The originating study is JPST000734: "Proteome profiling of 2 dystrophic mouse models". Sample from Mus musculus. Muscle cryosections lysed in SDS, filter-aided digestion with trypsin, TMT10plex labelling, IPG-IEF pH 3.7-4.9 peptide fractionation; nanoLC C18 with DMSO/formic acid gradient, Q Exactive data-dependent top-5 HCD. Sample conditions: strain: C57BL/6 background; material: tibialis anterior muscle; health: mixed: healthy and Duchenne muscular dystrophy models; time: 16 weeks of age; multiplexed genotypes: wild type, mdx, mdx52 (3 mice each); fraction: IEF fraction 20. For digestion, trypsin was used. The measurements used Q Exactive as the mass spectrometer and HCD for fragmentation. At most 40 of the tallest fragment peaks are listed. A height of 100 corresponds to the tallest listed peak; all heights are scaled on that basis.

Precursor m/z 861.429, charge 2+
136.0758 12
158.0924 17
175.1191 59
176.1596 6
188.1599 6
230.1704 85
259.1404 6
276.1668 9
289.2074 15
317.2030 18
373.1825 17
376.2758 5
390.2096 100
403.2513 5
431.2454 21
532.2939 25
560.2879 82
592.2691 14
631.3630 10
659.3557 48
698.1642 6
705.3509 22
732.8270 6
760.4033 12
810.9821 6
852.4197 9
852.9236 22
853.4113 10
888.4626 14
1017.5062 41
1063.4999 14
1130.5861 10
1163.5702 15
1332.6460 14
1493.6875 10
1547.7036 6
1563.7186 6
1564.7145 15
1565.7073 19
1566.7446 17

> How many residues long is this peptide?
The peptide is 13 residues long.

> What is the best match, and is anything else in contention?
[TMT6plex]-SNEVTQEISDNTR
Conf.: 0.99
Other contenders: -

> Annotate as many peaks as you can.
| m/z | ion |
|---|---|
| 175.1191 | y1 |
| 276.1668 | y2 |
| 390.2096 | y3 |
| 592.2691 | y5 |
| 705.3509 | y6 |
| 1063.4999 | y9 |
| 317.2030 | b1 |
| 431.2454 | b2 |
| 560.2879 | b3 |
| 659.3557 | b4 |
| 760.4033 | b5 |
| 888.4626 | b6 |
| 1017.5062 | b7 |
| 1130.5861 | b8 |
| 1332.6460 | b10 |
| 158.0924 | y1-NH3 |
| 259.1404 | y2-NH3 |
| 373.1825 | y3-NH3 |
| 289.2074 | a1 |
| 403.2513 | a2 |
| 532.2939 | a3 |
| 631.3630 | a4 |
| 852.4197 | parent-H2O++ |
| 852.9236 | parent-NH3++ |
| 230.1704 | intact tag |

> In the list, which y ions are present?
y1, y2, y3, y5, y6 and y9.

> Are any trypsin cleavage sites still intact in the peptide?
Zero.